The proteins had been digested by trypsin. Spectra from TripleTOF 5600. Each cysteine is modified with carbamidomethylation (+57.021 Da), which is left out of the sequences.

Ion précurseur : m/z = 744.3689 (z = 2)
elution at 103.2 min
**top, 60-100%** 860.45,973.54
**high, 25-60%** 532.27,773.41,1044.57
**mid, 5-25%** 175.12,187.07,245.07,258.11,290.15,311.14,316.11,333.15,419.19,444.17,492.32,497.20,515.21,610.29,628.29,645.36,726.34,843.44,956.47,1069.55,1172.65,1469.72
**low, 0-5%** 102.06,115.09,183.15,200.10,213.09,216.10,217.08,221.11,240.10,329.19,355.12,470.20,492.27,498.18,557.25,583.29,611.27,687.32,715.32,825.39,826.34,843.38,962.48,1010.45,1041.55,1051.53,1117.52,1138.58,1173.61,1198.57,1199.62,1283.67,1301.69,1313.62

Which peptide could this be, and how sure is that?
* ADEQALSQLLEDR | confident, 99%

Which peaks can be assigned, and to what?
y7 (860.45), y8 (973.54), y9 (1044.57), y4 (532.27), y6 (773.41), y3 (419.19), b5 (515.21), y5 (645.36), b6 (628.29), b4 (444.17), y2 (290.15), b9 (956.47), internal EQ (258.11), y10 (1172.65), y1 (175.12), b10 (1069.55), b3 (316.11), b2 (187.07), b5-H2O (497.20), b6-H2O (610.29), b8-H2O (825.39), b10-H2O (1051.53), b12 (1313.62), b5-NH3 (498.18), b7 (715.32), b8 (843.38), b6-NH3 (611.27), internal QA (200.10), internal EQ-H2O (240.10), y11 (1301.69), internal SQ (216.10), y11-H2O (1283.67)

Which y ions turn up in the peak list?
y1, y2, y3, y4, y5, y6, y7, y8, y9, y10 and y11.